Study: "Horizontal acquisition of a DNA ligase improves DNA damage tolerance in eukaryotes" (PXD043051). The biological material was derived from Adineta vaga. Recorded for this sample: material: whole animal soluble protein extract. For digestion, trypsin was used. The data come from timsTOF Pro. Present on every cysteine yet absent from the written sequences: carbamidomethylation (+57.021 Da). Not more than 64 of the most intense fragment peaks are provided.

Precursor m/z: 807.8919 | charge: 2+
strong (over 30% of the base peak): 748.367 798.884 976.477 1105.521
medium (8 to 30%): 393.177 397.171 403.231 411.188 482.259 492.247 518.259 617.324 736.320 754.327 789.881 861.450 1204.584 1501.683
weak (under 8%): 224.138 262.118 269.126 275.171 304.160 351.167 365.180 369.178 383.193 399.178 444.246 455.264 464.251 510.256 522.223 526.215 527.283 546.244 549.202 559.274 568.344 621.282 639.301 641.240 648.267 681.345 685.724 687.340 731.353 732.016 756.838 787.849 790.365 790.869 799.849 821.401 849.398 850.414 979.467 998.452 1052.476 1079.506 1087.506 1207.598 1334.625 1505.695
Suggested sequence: LQ(-17.03)GEVEDLMVDVER (0.70) or anything else (0.30)
Measured neutral mass: 1613.769 Da
Peak identities: 304.160: y2, 383.193: a4, 393.177: b4-H2O, 397.171: internal Q(-17.03)GEV, 403.231: y3, 411.188: b4, 482.259: a5, 492.247: b5-H2O, 510.256: b5, 518.259: y4, 617.324: y5, 621.282: b6-H2O, 639.301: b6, 736.320: b7-H2O, 748.367: y6, 754.327: b7, 798.884: prec-H2O^2, 849.398: b8-H2O, 861.450: y7, 976.477: y8, 998.452: b9, 1079.506: b10-H2O, 1087.506: y9-H2O, 1105.521: y9, 1204.584: y10, 1501.683: y13